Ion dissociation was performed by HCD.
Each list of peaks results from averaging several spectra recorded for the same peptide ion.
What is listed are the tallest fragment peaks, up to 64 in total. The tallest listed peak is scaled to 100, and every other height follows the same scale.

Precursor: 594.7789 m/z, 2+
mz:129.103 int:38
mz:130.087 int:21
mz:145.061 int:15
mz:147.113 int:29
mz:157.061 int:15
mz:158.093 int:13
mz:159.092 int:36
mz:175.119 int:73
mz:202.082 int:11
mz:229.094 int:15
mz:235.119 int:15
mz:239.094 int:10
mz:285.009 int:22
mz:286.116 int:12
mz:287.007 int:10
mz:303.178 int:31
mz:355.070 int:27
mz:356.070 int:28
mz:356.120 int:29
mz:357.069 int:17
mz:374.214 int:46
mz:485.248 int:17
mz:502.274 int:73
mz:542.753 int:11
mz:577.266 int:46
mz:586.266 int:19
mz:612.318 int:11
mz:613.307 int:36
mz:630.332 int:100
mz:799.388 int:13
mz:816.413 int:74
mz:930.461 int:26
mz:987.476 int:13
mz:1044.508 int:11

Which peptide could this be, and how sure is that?
SGGGNWQQAQR
ID confidence: 99%

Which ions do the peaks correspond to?
175.119 y1 +R, 303.178 y2 +Q, 374.214 y3 +A, 502.274 y4 +Q, 630.332 y5 +Q, 816.413 y6 +W, 930.461 y7 +N, 987.476 y8 +G, 1044.508 y9 +G, 145.061 b2 +SG, 202.082 b3 +G, 158.093 y1-NH3, 485.248 y4-NH3, 613.307 y5-NH3, 799.388 y6-NH3, 542.753 y10-NH3++, 356.120 b5-NH3, 586.266 precursor-NH3++, 229.094 internal GGN, 286.116 internal GGGN, 159.092 Imm-W